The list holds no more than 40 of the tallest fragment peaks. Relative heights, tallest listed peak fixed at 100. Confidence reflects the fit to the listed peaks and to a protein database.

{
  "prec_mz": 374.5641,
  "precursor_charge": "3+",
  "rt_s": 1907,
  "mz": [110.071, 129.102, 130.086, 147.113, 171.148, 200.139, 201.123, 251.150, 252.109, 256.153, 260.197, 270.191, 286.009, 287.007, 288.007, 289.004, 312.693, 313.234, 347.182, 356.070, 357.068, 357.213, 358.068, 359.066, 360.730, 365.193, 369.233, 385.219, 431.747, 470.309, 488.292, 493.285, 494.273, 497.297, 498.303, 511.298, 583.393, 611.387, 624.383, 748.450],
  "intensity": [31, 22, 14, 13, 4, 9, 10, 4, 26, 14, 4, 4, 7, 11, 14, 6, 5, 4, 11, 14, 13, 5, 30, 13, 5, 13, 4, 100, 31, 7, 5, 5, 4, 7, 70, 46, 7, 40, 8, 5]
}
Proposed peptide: RIDIIHNLK
P(correct): 0.99
Mods: none
Elemental formula: C50H88N16O13
Theoretical neutral mass: 1120.6717 Da
Precursor error: -1.1 ppm
Intensity explained: 76%
Backbone bonds with an ion: 7 of 8
Source protein: YEATS domain-containing protein 2 (YEATS2, Q9ULM3)
Species: Homo sapiens
Stretches of unproven order: R1-I2
Assigned peaks: H immonium (110.071), y1-H2O (129.102), y1-NH3 (130.086), y1 (147.113), int. IH (251.150), int. HN (252.109), y4^2 (256.153), y2 (260.197), b2 (270.191), y5^2 (312.693), y3-NH3 (357.213), int. IHN (365.193), y6^2 (369.233), b3 (385.219), b7^2 (431.747), a4 (470.309), b8^2 (488.292), y4-H2O (493.285), y4-NH3 (494.273), b4 (498.303), y4 (511.298), a5 (583.393), b5 (611.387), y5 (624.383), b6 (748.450)

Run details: The sample comes from Homo sapiens. Digestion enzyme: trypsin. Peptides were fragmented with HCD.